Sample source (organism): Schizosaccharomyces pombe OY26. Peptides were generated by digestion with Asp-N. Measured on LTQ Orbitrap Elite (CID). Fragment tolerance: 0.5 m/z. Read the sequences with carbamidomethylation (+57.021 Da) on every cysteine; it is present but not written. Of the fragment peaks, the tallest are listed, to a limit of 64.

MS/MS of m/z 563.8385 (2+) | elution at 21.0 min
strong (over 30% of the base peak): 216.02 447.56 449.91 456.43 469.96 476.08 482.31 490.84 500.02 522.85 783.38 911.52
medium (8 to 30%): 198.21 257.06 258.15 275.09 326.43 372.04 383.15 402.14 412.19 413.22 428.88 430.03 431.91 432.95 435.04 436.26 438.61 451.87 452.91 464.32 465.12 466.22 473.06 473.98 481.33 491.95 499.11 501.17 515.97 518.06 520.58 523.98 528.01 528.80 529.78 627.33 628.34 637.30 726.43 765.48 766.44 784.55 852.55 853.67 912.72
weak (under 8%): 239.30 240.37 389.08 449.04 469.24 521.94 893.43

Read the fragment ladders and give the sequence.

The uncharged mass of the precursor at m/z 563.8385 (2+) is 1125.662 Da.

y series, C-terminal residue first, counted from water plus a proton (19.018):
y2 275.09: +256.07 = a gap consistent with K/Q + K/Q
y3 412.19: +137.10 = H
y4 499.11: +86.92 = S
y5 627.33: +128.22 = K/Q
y6 726.43: +99.10 = V
y7 783.38: +56.95 = G
y8 911.52: +128.14 = K/Q
The last y ion falls 215.15 short of MH+, which corresponds to a gap that may be K/Q + S, or N + T (this step gives no order)

Series: b; read from: N-terminus; start: a proton (1.007):
b2 216.02: +215.01 = a gap that may be K/Q + S, or N + T (this step gives no order)
b ion 628.34: +412.32 = an unassigned stretch
b ion 852.55: +224.21 = a gap that may be H + S (this step gives no order)
MH+ less water exceeds the last b ion by 256.11, corresponding to a gap consistent with K/Q + K/Q

Together the steps give <215.01>(K/Q)GV(K/Q)SH<256.07>, with each open stretch written as its mass.

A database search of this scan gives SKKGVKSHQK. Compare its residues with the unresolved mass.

215.01 = SK (calculated 215.127)
256.07 = QK (calculated 256.154)
Peptide mass: 1125.662 Da (calculated).

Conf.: 99%
Labelled peaks:
783.38: y7
456.43: y8^2
911.52: y8
490.84: b9^2
216.02: b2
784.55: y7 M+1
852.55: b8
628.34: b6
499.11: y4
627.33: y5
912.72: y8 M+1
257.06: y2-H2O
726.43: y6
275.09: y2
412.19: y3
853.67: b8 M+1
383.15: b4-H2O
893.43: y8-H2O